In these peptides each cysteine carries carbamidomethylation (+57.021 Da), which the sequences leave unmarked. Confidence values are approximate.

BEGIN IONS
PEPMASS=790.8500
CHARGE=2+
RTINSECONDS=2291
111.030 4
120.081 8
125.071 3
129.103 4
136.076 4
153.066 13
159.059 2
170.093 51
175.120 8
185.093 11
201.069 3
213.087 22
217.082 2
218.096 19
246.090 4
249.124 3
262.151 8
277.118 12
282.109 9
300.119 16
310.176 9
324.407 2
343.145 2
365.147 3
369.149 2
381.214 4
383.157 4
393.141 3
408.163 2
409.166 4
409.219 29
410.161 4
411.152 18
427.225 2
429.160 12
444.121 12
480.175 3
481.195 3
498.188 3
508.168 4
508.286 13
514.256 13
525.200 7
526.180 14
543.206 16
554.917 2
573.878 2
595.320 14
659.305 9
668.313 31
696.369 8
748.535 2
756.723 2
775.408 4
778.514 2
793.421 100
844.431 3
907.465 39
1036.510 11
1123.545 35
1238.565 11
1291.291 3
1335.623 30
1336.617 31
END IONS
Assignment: NMPDSENPTSVFSR
Posterior probability: 90%
Monoisotopic mass: 1579.6937 Da
Precursor mass error: -5.2 ppm
Protein match: S100P-binding protein (S100PBP, Q96BU1)
Position in protein: 227-240
Taxon: Homo sapiens
Measured neutral mass: 1579.685 Da
Peak assignments: imm F (120.081), y1+ (175.120), int(PD-CO) (185.093), int(PD) (213.087), int(SE) (217.082), a2+ (218.096), b2+ (246.090), y2+ (262.151), int(PDS-H2O) (282.109), int(PDS) (300.119), b3+ (343.145), y3+ (409.219), int(PDSE) (429.160), y4+ (508.286), int(PDSEN) (543.206), y5+ (595.320), y12-H2O++ (659.305), y12++ (668.313), y6+ (696.369), y7-H2O+ (775.408), y7+ (793.421), y8+ (907.465), y9+ (1036.510), y10+ (1123.545), y11+ (1238.565), y12+ (1335.623), y12+ M+1 (1336.617)

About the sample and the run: The biological material was derived from Homo sapiens. Proteolysis was carried out with trypsin. The technique used to fragment the peptides was HCD.